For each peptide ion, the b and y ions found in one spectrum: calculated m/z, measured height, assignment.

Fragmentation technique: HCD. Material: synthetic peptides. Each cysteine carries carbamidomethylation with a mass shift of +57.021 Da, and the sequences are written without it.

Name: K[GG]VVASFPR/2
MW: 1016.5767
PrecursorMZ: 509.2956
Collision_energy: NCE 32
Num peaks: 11
175.119 2 y1
272.172 5 y2
342.214 9 b2
419.240 4 y3
441.282 8 b3
506.272 13 y4
512.319 2 b4
577.309 39 y5
676.378 100 y6
746.420 1 b6
775.446 19 y7

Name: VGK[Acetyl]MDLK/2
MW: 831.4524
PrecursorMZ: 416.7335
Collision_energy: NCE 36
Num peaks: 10
147.113 64 y1
157.097 12 b2
260.197 100 y2
327.203 32 b3
338.689 3 y5++
375.224 36 y3
506.264 45 y4
573.270 1 b5
676.370 16 y5
733.391 88 y6

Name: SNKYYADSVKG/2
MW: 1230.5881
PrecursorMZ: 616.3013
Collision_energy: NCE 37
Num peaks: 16
202.082 15 b2
204.134 100 y2
303.203 8 y3
330.177 11 b3
390.235 17 y4
493.241 35 b4
505.262 11 y5
515.764 4 y9++
576.299 17 y6
656.304 8 b5
727.341 6 b6
739.362 34 y7
842.368 7 b7
902.425 39 y8
929.400 6 b8
1030.520 10 y9

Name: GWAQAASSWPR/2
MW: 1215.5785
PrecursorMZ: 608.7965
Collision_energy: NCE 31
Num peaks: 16
175.119 8 y1
244.108 76 b2
272.172 32 y2
315.145 23 b3
451.728 2 y8++
458.251 12 y3
487.246 2 y9++
514.241 7 b5
545.283 16 y4
585.278 3 b6
632.315 47 y5
672.310 1 b7
703.352 74 y6
774.389 100 y7
902.448 46 y8
973.485 60 y9

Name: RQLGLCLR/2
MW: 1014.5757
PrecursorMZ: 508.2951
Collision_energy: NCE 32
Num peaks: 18
175.119 100 y1
228.140 2 b4++
284.682 5 b5++
285.167 9 b2
288.203 14 y2
309.673 1 y5++
364.697 6 b6++
398.251 11 b3
421.239 5 b7++
448.234 7 y3
455.272 14 b4
561.318 3 y4
568.357 49 b5
618.339 24 y5
728.387 42 b6
731.423 39 y6
841.471 26 b7
859.482 61 y7

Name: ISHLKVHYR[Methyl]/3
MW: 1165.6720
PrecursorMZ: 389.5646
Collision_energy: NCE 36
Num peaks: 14
189.135 91 y1
201.123 8 b2
245.132 43 y3++
294.666 6 y4++
338.182 45 b3
352.198 75 y2
358.714 17 y5++
415.256 16 y6++
483.785 12 y7++
489.257 86 y3
527.301 10 y8++
588.325 93 y4
716.420 100 y5
829.504 75 y6

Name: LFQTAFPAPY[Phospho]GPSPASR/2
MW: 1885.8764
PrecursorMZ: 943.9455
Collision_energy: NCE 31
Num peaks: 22
175.119 1 y1
261.160 5 b2
262.151 1 y2
389.218 6 b3
430.241 4 y4
490.266 3 b4
506.218 11 y9++
517.273 1 y5
541.737 2 y10++
561.303 7 b5
590.263 7 y11++
614.326 2 y6
663.798 6 y12++
671.347 4 y7
708.372 3 b6
914.377 1 y8
1011.430 37 y9
1082.467 11 y10
1179.519 100 y11
1326.588 18 y12
1397.625 5 y13
1498.673 4 y14

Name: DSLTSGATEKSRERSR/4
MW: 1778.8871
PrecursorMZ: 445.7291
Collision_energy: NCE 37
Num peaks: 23
175.119 37 y1
203.066 35 b2
209.630 6 y3++
262.151 8 y2
306.846 4 y7+++
316.150 2 b3
352.202 2 y5++
383.543 13 y9+++
395.718 5 y6++
407.222 18 y10+++
417.198 3 b4
418.252 6 y3
426.229 61 y11+++
455.239 100 y12+++
459.765 24 y7++
488.922 48 y13+++
524.286 20 y8++
547.295 3 y4
574.810 37 y9++
610.329 30 y10++
638.839 90 y11++
682.355 91 y12++
732.879 26 y13++

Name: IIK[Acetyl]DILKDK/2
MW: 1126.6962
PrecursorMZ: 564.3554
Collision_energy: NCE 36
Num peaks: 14
147.113 35 y1
227.175 21 b2
262.140 24 y2
390.235 40 y3
397.281 6 b3
451.271 26 y7++
503.319 24 y4
507.813 33 y8++
512.308 29 b4
616.403 30 y5
625.392 4 b5
731.430 47 y6
901.535 100 y7
1014.619 23 y8